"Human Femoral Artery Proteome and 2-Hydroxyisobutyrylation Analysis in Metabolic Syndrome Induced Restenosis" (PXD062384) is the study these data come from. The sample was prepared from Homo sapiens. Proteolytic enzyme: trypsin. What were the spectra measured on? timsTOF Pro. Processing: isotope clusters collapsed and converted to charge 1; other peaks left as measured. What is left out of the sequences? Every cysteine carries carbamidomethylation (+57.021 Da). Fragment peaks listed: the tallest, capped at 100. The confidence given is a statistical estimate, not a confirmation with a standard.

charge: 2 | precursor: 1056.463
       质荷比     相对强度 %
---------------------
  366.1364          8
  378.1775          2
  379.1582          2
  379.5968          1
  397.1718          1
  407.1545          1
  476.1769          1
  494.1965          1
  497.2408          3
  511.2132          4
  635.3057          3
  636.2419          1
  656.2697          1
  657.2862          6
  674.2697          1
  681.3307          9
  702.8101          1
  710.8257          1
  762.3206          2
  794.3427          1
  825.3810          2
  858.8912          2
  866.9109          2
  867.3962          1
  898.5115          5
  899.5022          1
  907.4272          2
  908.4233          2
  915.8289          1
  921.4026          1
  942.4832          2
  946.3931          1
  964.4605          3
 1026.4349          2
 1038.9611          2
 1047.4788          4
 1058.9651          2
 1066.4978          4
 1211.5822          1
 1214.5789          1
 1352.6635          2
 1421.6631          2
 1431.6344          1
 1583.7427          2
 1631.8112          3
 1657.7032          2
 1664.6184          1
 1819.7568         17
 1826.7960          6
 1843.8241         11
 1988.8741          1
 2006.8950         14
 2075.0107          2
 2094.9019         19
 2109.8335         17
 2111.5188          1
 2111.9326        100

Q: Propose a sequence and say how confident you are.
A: RPGGEPSPEGTTGQSYNQYS, probability 0.99

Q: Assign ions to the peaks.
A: 2111.9326 -> precursor, 2006.8950 -> b19, 1843.8241 -> b18, 681.3307 -> b7, 1826.7960 -> b18-NH3, 511.2132 -> y4, 1047.4788 -> precursor-H2O++, 497.2408 -> b5, 964.4605 -> b10, 379.1582 -> y3-H2O, 907.4272 -> b9, 397.1718 -> y3, 494.1965 -> y4-NH3, 710.8257 -> b15-H2O++, 1988.8741 -> b19-H2O, 946.3931 -> y8, 656.2697 -> y5-H2O, 674.2697 -> y5

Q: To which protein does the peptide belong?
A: Fibronectin (FN1, P02751), residues 2426 to 2445.

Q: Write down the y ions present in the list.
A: y3, y4, y5 and y8.